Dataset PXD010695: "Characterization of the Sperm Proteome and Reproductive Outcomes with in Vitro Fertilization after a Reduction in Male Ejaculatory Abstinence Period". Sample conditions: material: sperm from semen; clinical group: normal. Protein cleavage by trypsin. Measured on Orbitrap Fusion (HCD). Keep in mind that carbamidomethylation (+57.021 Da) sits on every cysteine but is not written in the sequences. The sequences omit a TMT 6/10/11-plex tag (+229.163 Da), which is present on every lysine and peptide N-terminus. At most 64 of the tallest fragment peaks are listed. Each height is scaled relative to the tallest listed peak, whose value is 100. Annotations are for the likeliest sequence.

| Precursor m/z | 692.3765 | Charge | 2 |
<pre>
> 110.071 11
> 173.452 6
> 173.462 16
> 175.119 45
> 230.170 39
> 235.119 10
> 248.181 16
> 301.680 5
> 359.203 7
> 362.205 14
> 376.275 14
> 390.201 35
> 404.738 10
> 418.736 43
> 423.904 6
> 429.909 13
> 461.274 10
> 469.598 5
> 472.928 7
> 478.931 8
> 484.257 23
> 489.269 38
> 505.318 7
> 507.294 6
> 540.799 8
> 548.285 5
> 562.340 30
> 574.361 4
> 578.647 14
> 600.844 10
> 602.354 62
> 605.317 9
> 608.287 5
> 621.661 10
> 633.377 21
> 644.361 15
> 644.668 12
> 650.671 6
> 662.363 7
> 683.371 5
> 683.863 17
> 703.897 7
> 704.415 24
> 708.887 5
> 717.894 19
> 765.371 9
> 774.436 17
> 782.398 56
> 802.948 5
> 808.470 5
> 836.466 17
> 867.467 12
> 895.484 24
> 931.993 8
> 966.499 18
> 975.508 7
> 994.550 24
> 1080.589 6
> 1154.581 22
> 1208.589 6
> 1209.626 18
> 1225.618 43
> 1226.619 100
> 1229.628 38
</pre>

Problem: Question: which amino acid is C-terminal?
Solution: Arginine (R)

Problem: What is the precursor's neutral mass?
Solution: From (m/z − 1.00728) × 2 we get 1382.738 Da.

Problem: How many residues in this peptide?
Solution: 9 amino acid residues.

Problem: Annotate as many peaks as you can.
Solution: immonium H (110.071); y1 (175.119); intact tag (230.170); int(PH) (235.119); a1 (362.205); b1 (390.201); b5²⁺ (418.736); a2 (461.274); b6²⁺ (484.257); b2 (489.269); b7²⁺ (540.799); y4 (548.285); a3 (574.361); b3 (602.354); b8²⁺ (605.317); int(PHMIE) (608.287); prec-H2O²⁺ (683.371); prec-NH3²⁺ (683.863); y6-NH3 (765.371); y6 (782.398); a5 (808.470); b5 (836.466); y7 (895.484); y8 (994.550); b7 (1080.589); b8 (1209.626)

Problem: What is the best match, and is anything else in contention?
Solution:
1) CVLPHMIER (confident)

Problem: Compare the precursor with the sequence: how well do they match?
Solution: That is an error of +1.4 ppm, since the calculated m/z is 692.3756.

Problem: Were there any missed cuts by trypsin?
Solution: Missed cleavages: none.

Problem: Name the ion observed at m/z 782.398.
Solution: The ion y6 gives the peak at m/z 782.398; it corresponds to the last 6 residues (PHMIER), charge 1+.

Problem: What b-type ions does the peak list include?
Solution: b1, b2, b3, b5, b6, b7 and b8.